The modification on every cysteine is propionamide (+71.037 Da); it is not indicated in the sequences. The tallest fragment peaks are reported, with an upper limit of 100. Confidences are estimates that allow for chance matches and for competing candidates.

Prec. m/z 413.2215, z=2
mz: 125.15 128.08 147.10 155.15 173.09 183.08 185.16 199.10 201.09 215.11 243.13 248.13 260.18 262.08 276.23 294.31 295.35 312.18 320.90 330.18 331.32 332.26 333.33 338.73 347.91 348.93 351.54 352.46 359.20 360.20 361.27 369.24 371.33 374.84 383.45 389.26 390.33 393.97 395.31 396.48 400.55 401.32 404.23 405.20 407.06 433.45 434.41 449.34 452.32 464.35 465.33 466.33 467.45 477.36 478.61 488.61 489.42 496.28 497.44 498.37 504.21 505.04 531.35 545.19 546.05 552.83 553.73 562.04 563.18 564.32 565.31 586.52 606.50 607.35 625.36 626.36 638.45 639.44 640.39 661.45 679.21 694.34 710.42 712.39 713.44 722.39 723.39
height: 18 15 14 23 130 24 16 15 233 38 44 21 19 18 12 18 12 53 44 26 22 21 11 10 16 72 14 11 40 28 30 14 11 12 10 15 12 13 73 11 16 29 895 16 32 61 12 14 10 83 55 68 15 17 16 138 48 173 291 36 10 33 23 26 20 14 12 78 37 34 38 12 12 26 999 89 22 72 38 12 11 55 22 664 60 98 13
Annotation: [(248.13, "y2"), (496.28, "y4"), (625.36, "y5"), (712.39, "y6"), (201.09, "b2"), (330.18, "b3"), (607.35, "y5-H2O"), (694.34, "y6-H2O"), (183.08, "b2-H2O"), (312.18, "b3-H2O"), (173.09, "a2"), (404.23, "parent-H2O^2+"), (626.36, "y5 isotope"), (713.44, "y6 isotope")]
Assignment: LSEFTTK [0.99]
Modified residues: none
Formula: C37H60N8O13
Theoretical neutral mass: 824.4280 Da
Explained intensity: 59%
Cleavages seen: 4 of 6
Residues the ladder does not order: F4-T5, T6-K7

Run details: Sample details: run type: fraction series; organism: Methanosaeta and Candidatus Velamenicoccus archaeovorus (enrichment culture); material: cells; medium: methanogenic medium with limonene as carbon source; fraction: gel slice 10. Digestion was done with trypsin. Fragmentation: CID; instrument: LTQ Orbitrap Velos. Fragment masses are of low resolution, good to about 0.5 m/z.